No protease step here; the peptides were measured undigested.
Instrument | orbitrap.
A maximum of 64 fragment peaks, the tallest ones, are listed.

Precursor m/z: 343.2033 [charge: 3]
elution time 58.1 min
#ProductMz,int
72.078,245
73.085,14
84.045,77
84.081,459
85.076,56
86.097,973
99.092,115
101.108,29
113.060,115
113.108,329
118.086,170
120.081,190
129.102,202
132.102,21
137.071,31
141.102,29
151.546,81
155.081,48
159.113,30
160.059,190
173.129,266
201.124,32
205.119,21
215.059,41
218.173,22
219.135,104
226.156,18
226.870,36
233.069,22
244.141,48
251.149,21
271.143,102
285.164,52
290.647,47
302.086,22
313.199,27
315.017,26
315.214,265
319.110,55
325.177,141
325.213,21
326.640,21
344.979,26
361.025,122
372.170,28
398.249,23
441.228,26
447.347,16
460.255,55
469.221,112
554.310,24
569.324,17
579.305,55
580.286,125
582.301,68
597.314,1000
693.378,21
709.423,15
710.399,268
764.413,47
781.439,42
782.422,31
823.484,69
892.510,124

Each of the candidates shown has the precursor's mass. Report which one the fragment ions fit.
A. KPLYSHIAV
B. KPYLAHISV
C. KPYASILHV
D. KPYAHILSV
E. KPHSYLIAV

D, namely KPYAHILSV. Ion matches (b and y): 2 for A, 5 for B, 3 for C, 7 for D and 2 for E.

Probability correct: 99%
Fragment ions: 118.086 (y1 +V), 205.119 (y2 +S), 226.156 (b2 +KP), 460.255 (b4 +YA), 597.314 (b5 +H), 710.399 (b6 +I), 823.484 (b7 +L), 579.305 (b5-H2O), 580.286 (b5-NH3), 290.647 (b5-NH3++), 693.378 (b6-NH3), 892.510 (b8-H2O), 101.108 (a1), 569.324 (a5), 173.129 (internal LS-CO), 201.124 (internal LS), 251.149 (internal HI), 372.170 (internal YAH), 469.221 (internal PYAH), 582.301 (internal PYAHI), 84.081 (K-NH3 immonium), 86.097 (L/I immonium)